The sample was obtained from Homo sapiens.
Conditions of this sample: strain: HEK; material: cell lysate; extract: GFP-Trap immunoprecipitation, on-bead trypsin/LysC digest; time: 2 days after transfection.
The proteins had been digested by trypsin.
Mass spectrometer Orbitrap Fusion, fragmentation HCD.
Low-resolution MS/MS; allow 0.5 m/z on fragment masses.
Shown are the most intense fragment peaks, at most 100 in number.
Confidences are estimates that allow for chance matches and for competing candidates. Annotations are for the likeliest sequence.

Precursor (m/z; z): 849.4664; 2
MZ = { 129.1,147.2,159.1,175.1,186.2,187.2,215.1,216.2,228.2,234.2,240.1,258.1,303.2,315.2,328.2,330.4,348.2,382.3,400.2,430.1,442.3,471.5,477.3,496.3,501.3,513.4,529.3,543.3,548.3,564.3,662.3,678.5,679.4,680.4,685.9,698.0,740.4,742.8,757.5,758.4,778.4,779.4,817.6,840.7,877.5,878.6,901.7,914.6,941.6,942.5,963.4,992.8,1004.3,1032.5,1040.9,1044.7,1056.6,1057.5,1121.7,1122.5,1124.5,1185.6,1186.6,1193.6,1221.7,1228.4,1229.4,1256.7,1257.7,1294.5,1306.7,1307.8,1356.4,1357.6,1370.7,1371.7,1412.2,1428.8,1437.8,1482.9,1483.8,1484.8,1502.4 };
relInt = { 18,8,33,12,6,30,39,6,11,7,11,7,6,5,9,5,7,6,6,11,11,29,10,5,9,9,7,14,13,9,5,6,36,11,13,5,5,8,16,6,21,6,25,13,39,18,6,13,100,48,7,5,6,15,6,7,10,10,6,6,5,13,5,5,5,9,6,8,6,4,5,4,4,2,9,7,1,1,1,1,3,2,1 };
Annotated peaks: 147.2 is y1+, 303.2 is y2+, 501.3 is y4+, 941.6 is y8+, 471.5 is y8++, 1056.6 is y9+, 1185.6 is y10+, 1256.7 is y11+, 1370.7 is y12+, 685.9 is y12++, 1483.8 is y13+, 215.1 is b2+, 328.2 is b3+, 442.3 is b4+, 513.4 is b5+, 757.5 is b7+, 129.1 is y1-H2O+, 496.3 is b5-NH3+, 740.4 is b7-NH3+, 187.2 is a2+, 840.7 is parent-H2O++, 758.4 is b7+ 13C, 942.5 is y8+ 13C, 1186.6 is y10+ 13C, 1257.7 is y11+ 13C, 1371.7 is y12+ 13C, 1484.8 is y13+ 13C
Proposed sequence: TLINAEDPPM[Oxidation]VVVRK (0.99)
Modifications: oxidation on M10 | Cleavages seen: 9 of 14 | From protein: Ras GTPase-activating-like protein IQGAP1 (IQGAP1, P46940) | Location: 857-871 | Organism: Homo sapiens | Residues the ladder does not order: T1-L2, P8-V11